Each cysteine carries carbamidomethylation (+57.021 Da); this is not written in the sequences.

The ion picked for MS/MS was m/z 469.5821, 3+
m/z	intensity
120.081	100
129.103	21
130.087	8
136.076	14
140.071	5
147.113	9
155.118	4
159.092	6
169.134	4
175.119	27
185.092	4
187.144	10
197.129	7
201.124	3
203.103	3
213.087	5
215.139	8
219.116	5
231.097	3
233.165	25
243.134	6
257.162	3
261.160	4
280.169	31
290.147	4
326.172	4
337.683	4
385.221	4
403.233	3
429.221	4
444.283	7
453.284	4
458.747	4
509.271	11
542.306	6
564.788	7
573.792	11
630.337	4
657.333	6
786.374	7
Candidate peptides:
1. FLETLEDIRDR (very strong)
Mods: none
Calculated monoisotopic mass: 1405.7201 Da
Mass error: +3.1 ppm
Matched intensity: 75%
Bond coverage: 8 of 10
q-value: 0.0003
Observed mass: 1405.724 Da
Order taken from the database: L5-E6, I8-R9
Assignments: 175.119 = y1, 290.147 = y2, 280.169 = y4^2+, 337.683 = y5^2+, 458.747 = y7^2+, 509.271 = y8^2+, 573.792 = y9^2+, 630.337 = y10^2+, 261.160 = b2, 429.221 = y3-NH3, 542.306 = y4-NH3, 657.333 = y5-NH3, 786.374 = y6-NH3, 564.788 = y9-H2O^2+, 233.165 = a2, 187.144 = internal-TL-CO, 197.129 = internal-TL-H2O, 203.103 = internal-ET-CO, 213.087 = internal-ET-H2O, 215.139 = internal-TL, 231.097 = internal-ET, 243.134 = internal-LE, 385.221 = internal-DIR, 120.081 = Imm-F

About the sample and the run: Digestion was done with trypsin. Mass spectrometer Q Exactive, fragmentation HCD.